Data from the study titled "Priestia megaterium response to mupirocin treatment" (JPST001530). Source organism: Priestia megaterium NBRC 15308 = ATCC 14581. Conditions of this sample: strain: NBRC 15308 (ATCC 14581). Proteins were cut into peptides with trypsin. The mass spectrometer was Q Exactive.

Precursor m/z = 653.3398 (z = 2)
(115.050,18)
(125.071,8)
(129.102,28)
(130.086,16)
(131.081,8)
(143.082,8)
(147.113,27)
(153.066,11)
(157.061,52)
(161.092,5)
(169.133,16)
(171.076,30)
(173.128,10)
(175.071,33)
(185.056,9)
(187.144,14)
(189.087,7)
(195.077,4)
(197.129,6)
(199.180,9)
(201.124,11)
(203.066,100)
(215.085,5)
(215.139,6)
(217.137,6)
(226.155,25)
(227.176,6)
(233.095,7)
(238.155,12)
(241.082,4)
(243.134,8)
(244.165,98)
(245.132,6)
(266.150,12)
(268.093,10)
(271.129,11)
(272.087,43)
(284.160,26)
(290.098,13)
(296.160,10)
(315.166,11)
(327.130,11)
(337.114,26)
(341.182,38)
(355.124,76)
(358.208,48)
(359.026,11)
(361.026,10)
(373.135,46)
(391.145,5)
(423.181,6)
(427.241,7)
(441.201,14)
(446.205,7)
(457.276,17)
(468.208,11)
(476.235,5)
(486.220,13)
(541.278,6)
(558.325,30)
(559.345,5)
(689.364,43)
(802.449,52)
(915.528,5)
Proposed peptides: {"SDSTILMTVNPK": "high, 99%"}
Mods: none | Elemental formula: C55H96N14O20S | Calculated monoisotopic mass: 1304.6646 Da | Share of listed intensity explained: 67% | Species: Priestia megaterium
Annotated peaks: b2+ = 203.066; y2+ = 244.165; y7+ = 802.449; y3+ = 358.208; b4-H2O+ = 373.135; y6+ = 689.364; b3-H2O+ = 272.087; y3-NH3+ = 341.182; a2+ = 175.071; internal-ST-H2O = 171.076; y5+ = 558.325; y1-H2O+ = 129.102; y1+ = 147.113; y2-H2O+ = 226.155; y4+ = 457.276; y1-NH3+ = 130.086; internal-TI-CO = 187.144; b3+ = 290.098; b5-H2O+ = 486.220; internal-TV = 201.124; internal-TVN = 315.166; internal-TV-CO = 173.128; internal-IL-CO = 199.180; b2-H2O+ = 185.056; internal-MT = 233.095; internal-MTVN = 446.205; internal-ST = 189.087; internal-IL = 227.176; internal-LM-CO = 217.137; internal-LM = 245.132; internal-TI-H2O = 197.129; internal-TI = 215.139; y8+ = 915.528; b4+ = 391.145; internal-ST-CO = 161.092; internal-MT-H2O = 215.085